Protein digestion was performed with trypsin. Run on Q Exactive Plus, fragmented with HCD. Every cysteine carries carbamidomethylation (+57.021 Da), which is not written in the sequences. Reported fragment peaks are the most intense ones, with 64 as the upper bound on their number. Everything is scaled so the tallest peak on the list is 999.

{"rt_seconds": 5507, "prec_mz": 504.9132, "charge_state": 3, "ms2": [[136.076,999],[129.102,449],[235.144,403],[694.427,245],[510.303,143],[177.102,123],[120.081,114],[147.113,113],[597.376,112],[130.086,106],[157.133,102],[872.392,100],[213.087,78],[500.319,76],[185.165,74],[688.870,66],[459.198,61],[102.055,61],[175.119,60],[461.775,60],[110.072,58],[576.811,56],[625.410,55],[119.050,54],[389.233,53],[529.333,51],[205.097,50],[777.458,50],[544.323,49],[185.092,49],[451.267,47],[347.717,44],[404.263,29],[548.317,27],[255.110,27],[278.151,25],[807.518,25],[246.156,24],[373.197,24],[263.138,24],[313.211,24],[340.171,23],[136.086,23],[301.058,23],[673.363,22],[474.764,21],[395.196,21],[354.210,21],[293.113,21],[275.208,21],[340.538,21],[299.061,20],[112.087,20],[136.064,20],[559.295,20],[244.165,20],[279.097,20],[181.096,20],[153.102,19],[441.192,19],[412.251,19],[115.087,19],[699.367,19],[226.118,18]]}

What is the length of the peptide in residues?
13 residues in total.

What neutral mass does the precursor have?
1511.718 Da, from (m/z − 1.00728) × 3.

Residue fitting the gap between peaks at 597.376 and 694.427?
The residue matching the gap of 97.051 is proline (P), residue mass 97.053.

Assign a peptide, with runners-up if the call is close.
#1 YVGFGNT[Phospho]PPPQKK (confident, 99%)

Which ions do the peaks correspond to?
120.08 F immonium
129.10 y1-H2O
130.09 y1-NH3
136.08 Y immonium
147.11 y1
177.10 internal GF-CO
205.10 internal GF
226.12 internal PQ
235.14 a2
263.14 b2
275.21 y2
347.72 y6^2
389.23 y7-H3PO4^2
451.27 internal PPQK
474.76 y9-H3PO4^2
500.32 y4
548.32 internal PPPQK
576.81 y11-H3PO4^2
597.38 y5
694.43 y6
777.46 y7-H3PO4